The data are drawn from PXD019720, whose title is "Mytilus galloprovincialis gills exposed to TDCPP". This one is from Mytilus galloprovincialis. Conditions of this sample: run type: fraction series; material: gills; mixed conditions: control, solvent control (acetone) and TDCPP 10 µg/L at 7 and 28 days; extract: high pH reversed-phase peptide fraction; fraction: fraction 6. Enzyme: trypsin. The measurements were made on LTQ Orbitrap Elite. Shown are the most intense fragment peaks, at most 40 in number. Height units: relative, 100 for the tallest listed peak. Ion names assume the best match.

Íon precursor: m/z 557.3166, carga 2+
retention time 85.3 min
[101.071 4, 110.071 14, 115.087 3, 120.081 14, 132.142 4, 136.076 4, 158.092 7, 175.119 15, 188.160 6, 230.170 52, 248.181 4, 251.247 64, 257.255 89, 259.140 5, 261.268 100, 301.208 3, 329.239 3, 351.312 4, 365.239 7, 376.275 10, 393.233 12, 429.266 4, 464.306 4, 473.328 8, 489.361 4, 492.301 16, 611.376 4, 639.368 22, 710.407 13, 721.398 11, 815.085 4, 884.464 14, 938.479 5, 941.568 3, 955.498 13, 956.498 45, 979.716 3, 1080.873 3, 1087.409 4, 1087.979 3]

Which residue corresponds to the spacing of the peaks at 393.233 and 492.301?
The gap amounts to 99.068; the matching residue is valine (V) at residue mass 99.068.

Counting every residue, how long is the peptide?
It contains 7 residues.

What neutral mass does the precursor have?
1112.619 Da, calculated as (m/z − 1.00728) × 2.

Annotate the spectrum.
175.119  y1
721.398  y6
393.233  b1
492.301  b2
639.368  b3
710.407  b4
158.092  y1-NH3
259.140  y2-NH3
365.239  a1
464.306  a2
611.376  a3
101.071  imm Q
120.081  imm F
136.076  imm Y
230.170  cleaved tag

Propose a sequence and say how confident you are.
* [TMT6plex]-YVFAQTR, probability 98%